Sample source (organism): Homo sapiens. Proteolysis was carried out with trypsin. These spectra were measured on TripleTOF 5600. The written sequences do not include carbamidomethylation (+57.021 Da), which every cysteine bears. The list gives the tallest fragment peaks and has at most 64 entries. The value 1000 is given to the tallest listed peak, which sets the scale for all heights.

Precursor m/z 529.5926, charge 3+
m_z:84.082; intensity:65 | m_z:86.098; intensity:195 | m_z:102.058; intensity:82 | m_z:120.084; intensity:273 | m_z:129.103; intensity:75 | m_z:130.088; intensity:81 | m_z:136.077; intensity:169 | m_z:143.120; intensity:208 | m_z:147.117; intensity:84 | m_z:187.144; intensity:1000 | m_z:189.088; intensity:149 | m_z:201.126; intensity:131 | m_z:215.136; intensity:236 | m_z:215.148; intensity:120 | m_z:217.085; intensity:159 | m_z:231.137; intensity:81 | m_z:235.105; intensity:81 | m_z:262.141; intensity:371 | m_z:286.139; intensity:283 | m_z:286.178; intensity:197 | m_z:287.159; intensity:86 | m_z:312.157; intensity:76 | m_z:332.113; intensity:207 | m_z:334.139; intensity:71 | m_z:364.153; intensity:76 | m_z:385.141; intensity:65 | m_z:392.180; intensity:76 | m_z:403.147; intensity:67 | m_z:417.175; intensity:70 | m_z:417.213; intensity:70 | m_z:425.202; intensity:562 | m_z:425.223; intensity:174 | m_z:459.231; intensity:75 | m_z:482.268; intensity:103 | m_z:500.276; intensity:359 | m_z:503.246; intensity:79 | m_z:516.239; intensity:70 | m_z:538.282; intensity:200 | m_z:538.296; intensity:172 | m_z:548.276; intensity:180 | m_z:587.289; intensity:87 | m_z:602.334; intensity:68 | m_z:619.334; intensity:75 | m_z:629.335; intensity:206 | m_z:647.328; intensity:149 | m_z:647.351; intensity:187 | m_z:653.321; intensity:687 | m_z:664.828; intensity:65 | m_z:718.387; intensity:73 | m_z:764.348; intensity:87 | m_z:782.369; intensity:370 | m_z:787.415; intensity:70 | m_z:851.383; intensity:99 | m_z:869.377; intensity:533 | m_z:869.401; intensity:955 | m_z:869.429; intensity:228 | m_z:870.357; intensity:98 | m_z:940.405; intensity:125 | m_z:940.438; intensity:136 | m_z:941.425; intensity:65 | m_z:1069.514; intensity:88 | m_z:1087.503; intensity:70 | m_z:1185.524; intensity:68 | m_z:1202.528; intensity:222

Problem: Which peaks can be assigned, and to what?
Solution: 147.117 is y_1 +K | 262.141 is y_2 +D | 425.202 is y_3 +Y | 538.282 is y_4 +I | 653.321 is y_5 +D | 782.369 is y_6 +E | 869.377 is y_7 +S | 940.438 is y_8 +A | 1087.503 is y_9 +F | 1202.528 is y_10 +D | 215.136 is b_2 +TI | 286.178 is b_3 +A | 500.276 is b_5 +VD | 647.351 is b_6 +F | 718.387 is b_7 +A | 129.103 is y_1-H2O | 130.088 is y_1-NH3 | 764.348 is y_6-H2O | 851.383 is y_7-H2O | 1185.524 is y_10-NH3 | 482.268 is b_5-H2O | 629.335 is b_6-H2O | 787.415 is b_8-H2O | 187.144 is a_2 | 189.088 is int. SE-CO | 217.085 is int. SE | 332.113 is int. SED | 334.139 is int. DFA | 403.147 is int. ASED | 84.082 is immonium K-NH3 | 86.098 is immonium L/I | 120.084 is immonium F | 136.077 is immonium Y

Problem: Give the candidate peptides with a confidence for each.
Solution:
1. TIAVDFASEDIYDK (confidence 0.99)